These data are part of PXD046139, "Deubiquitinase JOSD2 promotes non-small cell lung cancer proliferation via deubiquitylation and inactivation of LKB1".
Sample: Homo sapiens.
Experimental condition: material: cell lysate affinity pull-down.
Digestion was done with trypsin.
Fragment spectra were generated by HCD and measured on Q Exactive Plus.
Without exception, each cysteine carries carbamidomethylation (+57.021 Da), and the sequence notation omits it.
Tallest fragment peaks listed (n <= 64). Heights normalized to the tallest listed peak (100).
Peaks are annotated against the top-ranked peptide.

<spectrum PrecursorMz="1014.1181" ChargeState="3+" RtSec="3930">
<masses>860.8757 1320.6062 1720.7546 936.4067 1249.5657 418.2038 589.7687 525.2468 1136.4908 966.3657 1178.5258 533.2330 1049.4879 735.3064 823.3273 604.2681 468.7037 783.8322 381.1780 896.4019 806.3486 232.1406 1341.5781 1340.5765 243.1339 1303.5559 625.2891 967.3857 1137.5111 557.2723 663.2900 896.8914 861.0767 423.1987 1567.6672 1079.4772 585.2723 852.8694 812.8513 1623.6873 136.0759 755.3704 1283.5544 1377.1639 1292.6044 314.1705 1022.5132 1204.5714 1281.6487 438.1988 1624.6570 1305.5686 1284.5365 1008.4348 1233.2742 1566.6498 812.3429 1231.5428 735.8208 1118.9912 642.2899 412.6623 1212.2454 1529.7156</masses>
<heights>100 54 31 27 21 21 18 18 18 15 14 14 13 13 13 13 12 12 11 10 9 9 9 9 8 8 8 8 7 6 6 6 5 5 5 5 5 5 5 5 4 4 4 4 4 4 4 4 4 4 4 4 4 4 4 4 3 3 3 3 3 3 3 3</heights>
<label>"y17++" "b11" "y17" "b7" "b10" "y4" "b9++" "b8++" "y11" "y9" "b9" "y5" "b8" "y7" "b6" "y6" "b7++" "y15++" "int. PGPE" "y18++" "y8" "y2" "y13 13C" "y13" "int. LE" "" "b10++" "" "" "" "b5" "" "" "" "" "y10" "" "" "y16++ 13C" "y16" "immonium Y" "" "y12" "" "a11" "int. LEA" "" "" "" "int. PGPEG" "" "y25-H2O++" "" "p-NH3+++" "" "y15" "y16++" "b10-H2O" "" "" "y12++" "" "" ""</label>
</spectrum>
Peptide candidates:
- HFQSYCLLEAAPGPEGFGLCAMAN(deam)GEGR	99%
Modified residues: deamidation on N24
Elemental formula: C131H194N36O42S3
Precursor error: +0.4 ppm
Explained intensity: 84%
Protein match: tRNA (34-2'-O)-methyltransferase regulator WDR6 (WDR6, Q9NNW5)
Protein's organism: Homo sapiens
Order not shown by the fragments: H1-Y5, P14-E15, G25-E26, G27-R28